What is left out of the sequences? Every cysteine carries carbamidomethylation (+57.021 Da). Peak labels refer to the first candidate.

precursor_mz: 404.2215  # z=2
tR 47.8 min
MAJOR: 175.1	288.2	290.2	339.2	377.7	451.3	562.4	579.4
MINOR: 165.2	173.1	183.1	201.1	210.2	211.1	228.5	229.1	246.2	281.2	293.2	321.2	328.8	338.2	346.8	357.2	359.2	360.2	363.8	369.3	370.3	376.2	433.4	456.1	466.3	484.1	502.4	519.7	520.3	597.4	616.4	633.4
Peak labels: 175.1 (y1) | 288.2 (y2) | 451.3 (y3) | 579.4 (y5) | 290.2 (y5^2+) | 346.8 (y6^2+) | 229.1 (b2) | 357.2 (b4) | 520.3 (b5) | 633.4 (b6) | 562.4 (y5-NH3) | 211.1 (b2-H2O) | 339.2 (b4-H2O) | 201.1 (a2)
ID: DLGAYLR
Estimated probability: 65%
Could also be: anything else (confidence 35%)
Measured neutral mass: 806.428 Da

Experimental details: The study's record names Mus musculus and Rattus norvegicus. Experimental condition: material: brain membrane fraction; treatment: affinity purification with anti-RTN4R; method: Orbitrap Elite, CID top10. Proteins were cut into peptides with trypsin. Fragment tolerance: 0.5 m/z.